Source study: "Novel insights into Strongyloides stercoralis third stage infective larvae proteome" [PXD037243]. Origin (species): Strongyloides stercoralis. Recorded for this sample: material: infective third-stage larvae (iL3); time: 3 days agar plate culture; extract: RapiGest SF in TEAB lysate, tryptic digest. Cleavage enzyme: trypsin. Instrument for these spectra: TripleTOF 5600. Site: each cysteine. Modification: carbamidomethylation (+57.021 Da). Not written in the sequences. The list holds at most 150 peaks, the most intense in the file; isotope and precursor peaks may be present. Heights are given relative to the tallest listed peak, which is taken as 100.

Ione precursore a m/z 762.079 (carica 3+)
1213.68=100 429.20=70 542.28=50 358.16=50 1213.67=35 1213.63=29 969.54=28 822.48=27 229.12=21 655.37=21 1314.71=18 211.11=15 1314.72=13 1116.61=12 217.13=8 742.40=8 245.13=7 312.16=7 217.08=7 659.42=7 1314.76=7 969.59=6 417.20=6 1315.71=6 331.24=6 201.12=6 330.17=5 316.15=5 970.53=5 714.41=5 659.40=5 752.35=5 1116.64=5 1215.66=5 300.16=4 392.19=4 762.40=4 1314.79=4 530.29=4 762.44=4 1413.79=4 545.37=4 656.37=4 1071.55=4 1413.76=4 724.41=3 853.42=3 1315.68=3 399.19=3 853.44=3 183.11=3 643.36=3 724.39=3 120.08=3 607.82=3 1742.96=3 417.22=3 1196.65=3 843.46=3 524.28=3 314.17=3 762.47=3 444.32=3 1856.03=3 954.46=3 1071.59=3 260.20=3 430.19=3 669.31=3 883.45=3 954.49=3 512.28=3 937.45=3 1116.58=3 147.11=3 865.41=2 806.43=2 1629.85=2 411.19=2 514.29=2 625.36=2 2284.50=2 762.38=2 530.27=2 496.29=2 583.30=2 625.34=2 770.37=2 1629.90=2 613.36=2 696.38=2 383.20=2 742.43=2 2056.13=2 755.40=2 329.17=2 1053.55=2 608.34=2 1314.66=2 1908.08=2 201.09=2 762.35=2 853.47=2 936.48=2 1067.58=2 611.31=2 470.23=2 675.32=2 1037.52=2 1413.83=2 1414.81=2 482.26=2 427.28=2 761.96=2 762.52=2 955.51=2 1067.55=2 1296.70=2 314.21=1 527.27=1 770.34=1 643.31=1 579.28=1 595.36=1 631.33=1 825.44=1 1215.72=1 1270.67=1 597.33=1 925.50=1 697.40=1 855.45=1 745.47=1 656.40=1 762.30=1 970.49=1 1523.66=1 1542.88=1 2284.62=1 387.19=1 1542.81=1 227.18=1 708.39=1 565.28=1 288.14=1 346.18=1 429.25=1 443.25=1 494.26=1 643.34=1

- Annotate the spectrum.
  147.11 y1 +K, 260.20 y2 +I, 331.24 y3 +A, 444.32 y4 +I, 545.37 y5 +T, 659.40 y6 +N, 822.48 y7 +Y, 969.54 y8 +F, 1116.61 y9 +F, 1213.67 y10 +P, 1314.71 y11 +T, 1413.79 y12 +V, 1542.81 y13 +E, 1629.85 y14 +S, 1742.96 y15 +L, 1856.03 y16 +L, 2056.13 y18 +EA, 229.12 b2 +[+42.0106]-SV, 358.16 b3 +E, 429.20 b4 +A, 542.28 b5 +L, 655.37 b6 +L, 742.40 b7 +S, 970.53 b9 +EV, 1071.55 b10 +T, 1315.68 b12 +PF, 314.21 y3-NH3, 1196.65 y10-NH3, 1296.70 y11-H2O, 806.43 y14-H2O++, 955.51 y17-NH3++, 211.11 b2-H2O, 411.19 b4-H2O, 524.28 b5-H2O, 724.39 b7-H2O, 853.42 b8-H2O, 1053.55 b10-H2O, 201.12 a2, 330.17 a3, 514.29 a5, 714.41 a7, 217.08 internal SE, 217.13 internal PF-CO, 227.18 internal LL, 245.13 internal PF, 300.16 internal VEA, 314.17 internal EAL, 316.15 internal SEV, 346.18 internal TPF, 417.20 internal SEVT, 669.31 internal PFFYN, 120.08 imm. F

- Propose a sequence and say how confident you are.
  [+42.0106]-SVEALLSEVTPFFYNTIAIK (99%)

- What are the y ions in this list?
  y1, y2, y3, y4, y5, y6, y7, y8, y9, y10, y11, y12, y13, y14, y15, y16 and y18.